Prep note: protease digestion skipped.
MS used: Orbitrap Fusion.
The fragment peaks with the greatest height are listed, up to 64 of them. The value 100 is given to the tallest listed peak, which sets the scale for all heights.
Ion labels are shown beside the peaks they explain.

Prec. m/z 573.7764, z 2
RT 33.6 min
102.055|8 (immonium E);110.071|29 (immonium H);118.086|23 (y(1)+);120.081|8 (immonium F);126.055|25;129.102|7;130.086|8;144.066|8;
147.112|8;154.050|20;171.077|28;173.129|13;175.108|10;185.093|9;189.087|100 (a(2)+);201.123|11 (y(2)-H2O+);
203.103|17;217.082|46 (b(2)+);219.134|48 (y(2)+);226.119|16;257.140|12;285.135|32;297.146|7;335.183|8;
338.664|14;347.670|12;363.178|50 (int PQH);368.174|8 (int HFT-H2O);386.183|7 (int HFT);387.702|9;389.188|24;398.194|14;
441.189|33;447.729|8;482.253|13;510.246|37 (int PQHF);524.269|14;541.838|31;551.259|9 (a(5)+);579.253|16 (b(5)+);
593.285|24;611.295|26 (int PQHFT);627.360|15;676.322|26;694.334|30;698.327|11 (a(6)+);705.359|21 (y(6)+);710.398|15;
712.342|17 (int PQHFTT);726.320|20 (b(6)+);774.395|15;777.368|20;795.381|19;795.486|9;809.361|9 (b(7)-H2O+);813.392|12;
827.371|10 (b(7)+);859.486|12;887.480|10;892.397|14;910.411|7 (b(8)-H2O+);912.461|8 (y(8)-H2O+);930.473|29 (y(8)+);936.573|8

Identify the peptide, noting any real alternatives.
SEPQHFTTTV, 99%

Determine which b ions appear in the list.
b2, b5, b6 and b7.

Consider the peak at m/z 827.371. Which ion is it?
Ion b(7)+ is the peak at m/z 827.371: the first 7 residues (SEPQHFT), charge 1+.

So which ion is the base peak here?
The ion at m/z 189.087 is a(2)+, corresponding to the first 2 residues (SE), charge 1+, minus CO.